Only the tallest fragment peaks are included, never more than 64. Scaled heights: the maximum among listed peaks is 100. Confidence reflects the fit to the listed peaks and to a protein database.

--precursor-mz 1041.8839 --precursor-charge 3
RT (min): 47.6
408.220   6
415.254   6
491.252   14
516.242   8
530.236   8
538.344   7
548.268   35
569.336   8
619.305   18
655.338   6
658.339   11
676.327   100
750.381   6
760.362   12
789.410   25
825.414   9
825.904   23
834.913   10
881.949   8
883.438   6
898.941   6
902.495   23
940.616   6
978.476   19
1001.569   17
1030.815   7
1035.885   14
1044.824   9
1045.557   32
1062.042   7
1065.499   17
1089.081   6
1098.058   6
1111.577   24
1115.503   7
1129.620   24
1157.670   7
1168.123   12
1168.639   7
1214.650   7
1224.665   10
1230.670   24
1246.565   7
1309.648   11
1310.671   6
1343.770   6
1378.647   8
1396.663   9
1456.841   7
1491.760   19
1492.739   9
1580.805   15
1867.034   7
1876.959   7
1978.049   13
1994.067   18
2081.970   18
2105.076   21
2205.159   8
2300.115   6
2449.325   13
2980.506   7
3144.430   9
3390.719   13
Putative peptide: K(cam)VETNMAFSPFSIASLLTQVLLGAGENTK, probability 0.25 / KVE(cam)TNMAFSPFSIASLLTQVLLGAGENTK, probability 0.20 / KVETNM(cam)AFSPFSIASLLTQVLLGAGENTK, probability 0.20 / (cam)-KVETNMAFSPFSIASLLTQVLLGAGENTK, probability 0.05
Observed mass: 3122.630 Da
Peak assignments (first sequence): 415.25 [internal-SLLT] | 491.25 [y4] | 548.27 [y5] | 619.31 [y6] | 676.33 [y7] | 760.36 [b6] | 789.41 [y8] | 825.41 [b15-H2O^2] | 825.90 [b15-NH3^2] | 881.95 [b16-H2O^2] | 902.50 [y9] | 978.48 [b8] | 1001.57 [y10] | 1035.89 [p-H2O^3] | 1062.04 [b19^2] | 1065.50 [b9] | 1111.58 [b20^2] | 1129.62 [y11] | 1168.12 [b21^2] | 1224.67 [b22^2] | 1230.67 [y12] | 1309.65 [b11] | 1343.77 [y13] | 1378.65 [b12-H2O] | 1396.66 [b12] | 1456.84 [y14] | 1492.74 [b13-NH3] | 1580.81 [b14] | 1876.96 [b17-NH3] | 2105.08 [b19-H2O] | 2205.16 [b20-NH3]

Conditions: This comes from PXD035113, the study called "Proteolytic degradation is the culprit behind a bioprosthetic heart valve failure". The sample was prepared from Homo sapiens. enzyme=trypsin. Instrument for these spectra: maXis.